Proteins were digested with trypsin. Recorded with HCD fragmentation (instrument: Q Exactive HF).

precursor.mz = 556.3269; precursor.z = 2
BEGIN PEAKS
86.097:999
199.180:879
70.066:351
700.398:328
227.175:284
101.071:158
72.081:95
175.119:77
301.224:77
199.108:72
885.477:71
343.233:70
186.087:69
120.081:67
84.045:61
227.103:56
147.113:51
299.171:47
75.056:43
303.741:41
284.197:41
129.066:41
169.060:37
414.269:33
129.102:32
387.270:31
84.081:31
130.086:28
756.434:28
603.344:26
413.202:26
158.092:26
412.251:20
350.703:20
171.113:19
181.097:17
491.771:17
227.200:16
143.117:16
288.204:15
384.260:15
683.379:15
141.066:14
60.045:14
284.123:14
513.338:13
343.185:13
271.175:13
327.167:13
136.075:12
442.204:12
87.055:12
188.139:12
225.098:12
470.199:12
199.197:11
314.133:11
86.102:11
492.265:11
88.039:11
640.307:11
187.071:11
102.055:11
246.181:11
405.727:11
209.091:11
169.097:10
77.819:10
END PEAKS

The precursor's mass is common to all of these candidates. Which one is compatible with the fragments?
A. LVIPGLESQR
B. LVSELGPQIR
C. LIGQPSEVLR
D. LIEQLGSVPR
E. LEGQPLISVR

C
The b and y ion matches total 1 for A, 2 for B, 10 for C, 4 for D and 1 for E.

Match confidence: confident
Assigned peaks: imm. S 60.045; imm. P 70.066; imm. V 72.081; imm. E-H2O 84.045; imm. L/I 86.097; imm. Q 101.071; imm. E 102.055; internal IG-CO 143.117; y1-NH3 158.092; internal IG 171.113; y1 175.119; internal GQ 186.087; a2 199.180; b2 227.175; y2-NH3 271.175; b3 284.197; y2 288.204; internal IGQ 299.171; internal PSE 314.133; y6 2+ 350.703; a4 384.260; y3 387.270; y7-H2O 2+ 405.727; b4 412.251; internal PSEV 413.202; y5 603.344; y6 700.398; y8 885.477
Likely also present: GAPEGWVAPVK/2 at m/z 555.80, with b2 129.066; y1 147.113; y2 246.181; y3 343.233; y4 414.269; y5 513.338; y7 756.434